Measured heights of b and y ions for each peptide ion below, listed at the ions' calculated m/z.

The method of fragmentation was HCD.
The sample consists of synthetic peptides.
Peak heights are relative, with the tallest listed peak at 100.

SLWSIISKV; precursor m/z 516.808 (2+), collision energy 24
Masse 118.086 Int. 5 "y1";
Masse 201.123 Int. 42 "b2";
Masse 246.181 Int. 6 "y2";
Masse 333.213 Int. 13 "y3";
Masse 387.203 Int. 14 "b3";
Masse 416.750 Int. 47 "y7^2+";
Masse 446.297 Int. 19 "y4";
Masse 458.269 Int. 8 "b8^2+";
Masse 473.292 Int. 2 "y8^2+";
Masse 474.235 Int. 6 "b4";
Masse 559.381 Int. 12 "y5";
Masse 587.319 Int. 7 "b5";
Masse 646.413 Int. 46 "y6";
Masse 700.403 Int. 7 "b6";
Masse 787.435 Int. 4 "b7";
Masse 832.493 Int. 100 "y7";
Masse 915.530 Int. 4 "b8";
Masse 945.577 Int. 1 "y8"

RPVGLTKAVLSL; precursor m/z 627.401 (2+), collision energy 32
Masse 132.102 Int. 21 "y1";
Masse 219.134 Int. 69 "y2";
Masse 254.161 Int. 6 "b2";
Masse 332.218 Int. 21 "y3";
Masse 353.230 Int. 12 "b3";
Masse 376.742 Int. 20 "b7^2+";
Masse 412.261 Int. 97 "b8^2+";
Masse 461.795 Int. 100 "b9^2+";
Masse 518.337 Int. 95 "b10^2+";
Masse 523.335 Int. 34 "b5";
Masse 561.853 Int. 48 "b11^2+";
Masse 624.383 Int. 61 "b6";
Masse 752.478 Int. 65 "b7";
Masse 823.515 Int. 61 "b8";
Masse 922.583 Int. 96 "b9";
Masse 1035.667 Int. 28 "b10"

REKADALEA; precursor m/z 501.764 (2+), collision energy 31
Masse 219.098 Int. 20 "y2";
Masse 300.659 Int. 24 "b5^2+";
Masse 336.177 Int. 28 "b6^2+";
Masse 392.719 Int. 54 "b7^2+";
Masse 414.246 Int. 20 "b3";
Masse 457.241 Int. 32 "b8^2+";
Masse 485.283 Int. 23 "b4";
Masse 600.310 Int. 81 "b5";
Masse 671.347 Int. 97 "b6";
Masse 784.431 Int. 100 "b7"

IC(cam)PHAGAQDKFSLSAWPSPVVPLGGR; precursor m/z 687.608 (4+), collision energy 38
Masse 175.119 Int. 11 "y1";
Masse 232.140 Int. 1 "y2";
Masse 250.153 Int. 14 "y5^2+";
Masse 274.122 Int. 20 "b2";
Masse 289.162 Int. 9 "y3";
Masse 299.687 Int. 2 "y6^2+";
Masse 371.175 Int. 4 "b3";
Masse 397.748 Int. 14 "y8^2+";
Masse 402.246 Int. 9 "y4";
Masse 441.264 Int. 1 "y9^2+";
Masse 475.711 Int. 1 "b9^2+";
Masse 489.790 Int. 2 "y10^2+";
Masse 499.299 Int. 100 "y5";
Masse 508.234 Int. 5 "b4";
Masse 539.759 Int. 1 "b10^2+";
Masse 579.271 Int. 5 "b5";
Masse 598.367 Int. 27 "y6";
Masse 613.293 Int. 1 "b11^2+";
Masse 636.292 Int. 2 "b6";
Masse 656.809 Int. 3 "b12^2+";
Masse 684.332 Int. 1 "b19^3+";
Masse 697.436 Int. 10 "y7";
Masse 707.329 Int. 3 "b7";
Masse 713.351 Int. 2 "b13^2+";
Masse 717.354 Int. 1 "b20^3+";
Masse 750.377 Int. 1 "b21^3+";
Masse 756.867 Int. 1 "b14^2+";
Masse 792.385 Int. 3 "b15^2+";
Masse 794.488 Int. 47 "y8";
Masse 835.388 Int. 3 "b8";
Masse 881.520 Int. 12 "y9";
Masse 885.425 Int. 1 "b16^2+";
Masse 950.415 Int. 5 "b9";
Masse 978.573 Int. 15 "y10";
Masse 1078.510 Int. 1 "b10"

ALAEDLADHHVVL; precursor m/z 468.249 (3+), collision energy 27
Masse 132.102 Int. 19 "y1";
Masse 185.128 Int. 50 "b2";
Masse 231.170 Int. 23 "y2";
Masse 256.166 Int. 5 "b3";
Masse 330.239 Int. 1 "y3";
Masse 385.208 Int. 1 "b4";
Masse 395.714 Int. 4 "y7^2+";
Masse 452.256 Int. 4 "y8^2+";
Masse 467.298 Int. 3 "y4";
Masse 500.235 Int. 4 "b5";
Masse 509.769 Int. 10 "y9^2+";
Masse 537.254 Int. 10 "b10^2+";
Masse 574.291 Int. 15 "y10^2+";
Masse 586.788 Int. 9 "b11^2+";
Masse 604.357 Int. 6 "y5";
Masse 609.809 Int. 100 "y11^2+";
Masse 666.351 Int. 12 "y12^2+";
Masse 719.383 Int. 5 "y6";
Masse 790.421 Int. 11 "y7";
Masse 903.505 Int. 4 "y8";
Masse 936.442 Int. 1 "b9";
Masse 1018.532 Int. 8 "y9";
Masse 1073.501 Int. 3 "b10";
Masse 1147.574 Int. 1 "y10"

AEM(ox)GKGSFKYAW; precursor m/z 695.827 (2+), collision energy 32
Masse 201.087 Int. 63 "b2";
Masse 205.097 Int. 100 "y1";
Masse 276.134 Int. 78 "y2";
Masse 348.122 Int. 25 "b3";
Masse 405.144 Int. 10 "b4";
Masse 439.198 Int. 11 "y3";
Masse 476.731 Int. 11 "b9^2+";
Masse 522.269 Int. 5 "y9^2+";
Masse 533.239 Int. 9 "b5";
Masse 558.263 Int. 46 "b10^2+";
Masse 567.293 Int. 16 "y4";
Masse 590.260 Int. 9 "b6";
Masse 593.782 Int. 48 "b11^2+";
Masse 595.787 Int. 32 "y10^2+";
Masse 660.308 Int. 7 "y11^2+";
Masse 677.292 Int. 12 "b7";
Masse 714.361 Int. 10 "y5";
Masse 801.393 Int. 5 "y6";
Masse 824.361 Int. 22 "b8";
Masse 858.414 Int. 34 "y7";
Masse 952.456 Int. 28 "b9";
Masse 1043.531 Int. 24 "y9";
Masse 1115.519 Int. 16 "b10";
Masse 1186.556 Int. 10 "b11";
Masse 1190.566 Int. 6 "y10"

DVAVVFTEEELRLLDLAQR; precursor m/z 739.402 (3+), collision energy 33
Masse 175.119 Int. 9 "y1";
Masse 215.103 Int. 24 "b2";
Masse 286.140 Int. 58 "b3";
Masse 374.215 Int. 2 "y3";
Masse 385.208 Int. 24 "b4";
Masse 484.277 Int. 3 "b5";
Masse 487.299 Int. 28 "y4";
Masse 549.343 Int. 6 "y9^2+";
Masse 602.326 Int. 4 "y5";
Masse 613.864 Int. 4 "y10^2+";
Masse 678.386 Int. 8 "y11^2+";
Masse 715.410 Int. 2 "y6";
Masse 742.907 Int. 8 "y12^2+";
Masse 793.431 Int. 27 "y13^2+";
Masse 828.494 Int. 2 "y7";
Masse 866.965 Int. 99 "y14^2+";
Masse 916.499 Int. 100 "y15^2+";
Masse 966.033 Int. 46 "y16^2+";
Masse 1001.552 Int. 34 "y17^2+"

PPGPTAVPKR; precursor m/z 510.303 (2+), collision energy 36
Masse 175.119 Int. 48 "y1";
Masse 195.113 Int. 9 "b2";
Masse 252.134 Int. 11 "b3";
Masse 336.214 Int. 3 "y6^2+";
Masse 384.740 Int. 73 "y7^2+";
Masse 400.267 Int. 42 "y3";
Masse 413.251 Int. 34 "y8^2+";
Masse 461.777 Int. 86 "y9^2+";
Masse 499.335 Int. 22 "y4";
Masse 521.272 Int. 7 "b6";
Masse 570.372 Int. 39 "y5";
Masse 620.340 Int. 14 "b7";
Masse 671.420 Int. 36 "y6";
Masse 768.473 Int. 35 "y7";
Masse 825.494 Int. 100 "y8";
Masse 845.488 Int. 3 "b9";
Masse 922.547 Int. 73 "y9"

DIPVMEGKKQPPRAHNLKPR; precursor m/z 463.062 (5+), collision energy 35
Masse 175.119 Int. 28 "y1";
Masse 229.118 Int. 17 "b2";
Masse 272.172 Int. 20 "y2";
Masse 395.904 Int. 4 "y10^3+";
Masse 400.267 Int. 9 "y3";
Masse 418.248 Int. 4 "y7^2+";
Masse 481.288 Int. 8 "y12^3+";
Masse 496.299 Int. 3 "y8^2+";
Masse 513.351 Int. 3 "y4";
Masse 523.986 Int. 2 "y13^3+";
Masse 542.994 Int. 24 "y14^3+";
Masse 544.825 Int. 10 "y9^2+";
Masse 562.303 Int. 2 "b15^3+";
Masse 586.008 Int. 24 "y15^3+";
Masse 593.352 Int. 100 "y10^2+";
Masse 629.688 Int. 89 "y16^3+";
Masse 657.381 Int. 34 "y11^2+";
Masse 662.711 Int. 36 "y17^3+";
Masse 721.429 Int. 25 "y12^2+";
Masse 785.476 Int. 2 "y13^2+";
Masse 813.987 Int. 11 "y14^2+";
Masse 878.508 Int. 9 "y15^2+"